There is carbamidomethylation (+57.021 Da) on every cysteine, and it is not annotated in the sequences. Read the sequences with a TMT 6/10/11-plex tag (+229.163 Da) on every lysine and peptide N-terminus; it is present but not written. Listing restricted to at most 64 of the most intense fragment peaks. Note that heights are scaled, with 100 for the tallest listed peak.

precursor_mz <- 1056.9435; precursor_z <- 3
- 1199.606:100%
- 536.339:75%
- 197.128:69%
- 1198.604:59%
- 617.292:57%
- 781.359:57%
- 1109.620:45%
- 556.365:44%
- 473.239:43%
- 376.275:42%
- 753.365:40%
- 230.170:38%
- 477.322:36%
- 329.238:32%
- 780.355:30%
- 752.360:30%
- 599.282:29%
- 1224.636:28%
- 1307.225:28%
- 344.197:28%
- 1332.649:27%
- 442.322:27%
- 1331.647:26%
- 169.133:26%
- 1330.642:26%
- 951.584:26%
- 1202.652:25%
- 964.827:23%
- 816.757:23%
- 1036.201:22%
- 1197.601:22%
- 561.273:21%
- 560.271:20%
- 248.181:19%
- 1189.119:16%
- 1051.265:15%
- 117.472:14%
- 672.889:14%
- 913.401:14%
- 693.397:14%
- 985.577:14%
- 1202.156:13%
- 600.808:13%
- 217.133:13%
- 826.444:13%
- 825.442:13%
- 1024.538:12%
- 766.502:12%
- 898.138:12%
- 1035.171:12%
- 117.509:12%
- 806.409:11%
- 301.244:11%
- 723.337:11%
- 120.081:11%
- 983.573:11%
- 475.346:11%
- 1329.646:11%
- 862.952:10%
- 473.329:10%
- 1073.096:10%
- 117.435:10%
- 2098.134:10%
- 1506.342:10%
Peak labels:
230.170 cleaved tag
301.244 a1
329.238 b1
376.275 y1
442.322 b2
536.339 y7^2+
556.365 b3
672.889 y10^2+
766.502 b5
951.584 b7
1051.265 p-NH3^3+
1109.620 y19^2+
1202.156 y21^2+
1202.652 y21^2+ 13C
1307.225 y23^2+
2098.134 b19
Hits:
- VINPLGQPID(-18.01)GLGPIEASDTRPVELK [doubtful, 15%]
- VINPLGQPIDGLGPIE(-18.01)ASDTRPVELK [doubtful, 10%]
Too few site-determining ions to place the modification firmly.

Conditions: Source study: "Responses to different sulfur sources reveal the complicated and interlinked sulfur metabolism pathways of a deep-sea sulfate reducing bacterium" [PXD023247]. Origin (species): Oceanidesulfovibrio marinus. Sample conditions: run type: fraction series; strain: CS1; material: cells. Cleavage enzyme: trypsin. Acquired on Q Exactive Plus with HCD.